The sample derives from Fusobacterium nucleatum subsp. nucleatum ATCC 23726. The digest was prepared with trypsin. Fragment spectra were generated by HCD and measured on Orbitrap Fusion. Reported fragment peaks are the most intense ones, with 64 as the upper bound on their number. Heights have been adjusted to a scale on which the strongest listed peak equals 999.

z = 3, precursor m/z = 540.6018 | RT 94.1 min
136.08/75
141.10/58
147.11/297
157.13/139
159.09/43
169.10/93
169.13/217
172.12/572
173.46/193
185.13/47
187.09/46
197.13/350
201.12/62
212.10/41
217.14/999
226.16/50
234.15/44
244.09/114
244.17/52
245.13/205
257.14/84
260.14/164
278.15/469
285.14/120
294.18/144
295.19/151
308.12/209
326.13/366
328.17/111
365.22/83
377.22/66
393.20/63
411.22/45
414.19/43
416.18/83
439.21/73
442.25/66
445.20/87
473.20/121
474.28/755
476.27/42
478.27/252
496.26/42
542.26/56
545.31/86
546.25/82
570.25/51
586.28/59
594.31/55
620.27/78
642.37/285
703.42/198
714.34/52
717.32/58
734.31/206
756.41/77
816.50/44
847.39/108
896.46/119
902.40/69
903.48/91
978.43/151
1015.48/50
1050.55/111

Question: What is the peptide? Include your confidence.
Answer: MIGMHFFNPAPVMK
ID confidence: firm

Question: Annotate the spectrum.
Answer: 147.11 y1, 217.14 a2, 245.13 b2, 260.14 y2-H2O, 278.15 y2, 326.13 int GMH, 328.17 int PVM, 365.22 int PAPV, 377.22 y3, 439.21 int IGMH, 473.20 int GMHF, 474.28 y4, 496.26 int PAPVM, 542.26 a5, 545.31 y5, 546.25 int HFFN, 570.25 b5, 594.31 y10++, 642.37 y6, 717.32 b6, 756.41 y7, 903.48 y8, 978.43 b8, 1050.55 y9

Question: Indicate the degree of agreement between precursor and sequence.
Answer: Theoretical m/z 540.6014; mass error +0.8 ppm.

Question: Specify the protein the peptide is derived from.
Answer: 3-hydroxyacyl-CoA dehydrogenase, NAD binding domain protein (hbd, D5RAC0), residues 131 to 144.

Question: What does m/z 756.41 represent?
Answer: m/z 756.41 is y7: the last 7 residues (NPAPVMK), charge 1+.

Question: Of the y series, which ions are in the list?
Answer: y1, y2, y3, y4, y5, y6, y7, y8, y9 and y10.